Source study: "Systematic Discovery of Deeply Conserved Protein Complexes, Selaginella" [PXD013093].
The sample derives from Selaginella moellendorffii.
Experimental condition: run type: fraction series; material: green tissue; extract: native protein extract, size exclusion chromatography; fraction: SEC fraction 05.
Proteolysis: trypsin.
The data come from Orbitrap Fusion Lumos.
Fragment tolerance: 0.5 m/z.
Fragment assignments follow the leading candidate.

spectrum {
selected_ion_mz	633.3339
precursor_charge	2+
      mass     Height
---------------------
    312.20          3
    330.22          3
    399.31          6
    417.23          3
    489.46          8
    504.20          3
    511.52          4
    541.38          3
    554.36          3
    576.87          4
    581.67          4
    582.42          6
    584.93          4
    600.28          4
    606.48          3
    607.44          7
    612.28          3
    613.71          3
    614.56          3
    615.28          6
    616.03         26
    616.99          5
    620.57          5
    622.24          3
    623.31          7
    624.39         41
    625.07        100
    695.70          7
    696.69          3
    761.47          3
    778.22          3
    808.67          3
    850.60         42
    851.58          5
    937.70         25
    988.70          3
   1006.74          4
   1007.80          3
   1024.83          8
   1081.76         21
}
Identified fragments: 511.52 [y4], 582.42 [y5 +A], 695.70 [y6 +I], 937.70 [y8 +EI], 554.36 [b5-NH3], 624.39 [parent-H2O^2], 696.69 [y6 M+1]
First choice: QAEEIIAAQHR
Match probability: 0.99
Elemental formula: C53H88N18O18; Theoretical neutral mass: 1264.6524 Da; Error: +0.7 ppm; Bond coverage: 4 of 10; Precursor neutral mass: 1264.653 Da; Order not fixed by the main ion series: Q1-E3, E4-I5, A8-R11